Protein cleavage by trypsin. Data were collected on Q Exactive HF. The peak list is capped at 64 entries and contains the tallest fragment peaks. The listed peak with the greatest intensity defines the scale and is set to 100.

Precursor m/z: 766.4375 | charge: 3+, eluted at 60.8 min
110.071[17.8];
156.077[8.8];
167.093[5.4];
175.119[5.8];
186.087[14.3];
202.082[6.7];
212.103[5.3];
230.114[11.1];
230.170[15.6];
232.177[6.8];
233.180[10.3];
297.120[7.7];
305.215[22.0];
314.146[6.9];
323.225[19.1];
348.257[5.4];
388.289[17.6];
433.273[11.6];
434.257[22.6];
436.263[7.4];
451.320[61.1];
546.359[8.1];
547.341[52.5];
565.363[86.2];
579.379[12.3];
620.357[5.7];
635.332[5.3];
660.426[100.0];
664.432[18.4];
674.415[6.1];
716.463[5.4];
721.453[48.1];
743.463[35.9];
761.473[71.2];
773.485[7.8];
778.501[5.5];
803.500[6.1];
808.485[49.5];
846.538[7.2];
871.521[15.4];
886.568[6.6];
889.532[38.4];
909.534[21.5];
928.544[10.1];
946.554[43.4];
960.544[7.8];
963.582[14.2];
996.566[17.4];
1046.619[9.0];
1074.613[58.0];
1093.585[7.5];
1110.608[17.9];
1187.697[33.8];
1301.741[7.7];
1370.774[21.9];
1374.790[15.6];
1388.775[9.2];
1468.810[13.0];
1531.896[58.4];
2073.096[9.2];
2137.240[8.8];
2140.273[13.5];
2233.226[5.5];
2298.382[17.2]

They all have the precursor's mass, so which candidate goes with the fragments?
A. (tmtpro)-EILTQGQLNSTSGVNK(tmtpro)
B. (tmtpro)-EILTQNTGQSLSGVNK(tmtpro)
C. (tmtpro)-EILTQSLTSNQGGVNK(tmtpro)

(tmtpro)-EILTQGQLNSTSGVNK(tmtpro), labeled A. Matched b and y ions stand at 18 for A, 10 for B and 9 for C.

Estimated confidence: near certain, 99%
Fragment assignments: 186.09 [internal-QG] | 202.08 [internal-NS] | 212.10 [internal-TQ-H2O] | 230.11 [internal-TQ] | 305.22 [tag ion] | 314.15 [internal-QGQ] | 434.26 [b1] | 451.32 [y1] | 547.34 [b2] | 565.36 [y2] | 660.43 [b3] | 664.43 [y3] | 721.45 [y4] | 743.46 [b4-H2O] | 761.47 [b4] | 808.49 [y5] | 871.52 [b5-H2O] | 889.53 [b5] | 909.53 [y6] | 928.54 [b6-H2O] | 946.55 [b6] | 996.57 [y7] | 1046.62 [a7] | 1074.61 [b7] | 1093.59 [y8-NH3] | 1110.61 [y8] | 1187.70 [b8] | 1301.74 [b9] | 1370.77 [b10-H2O] | 1388.78 [b10]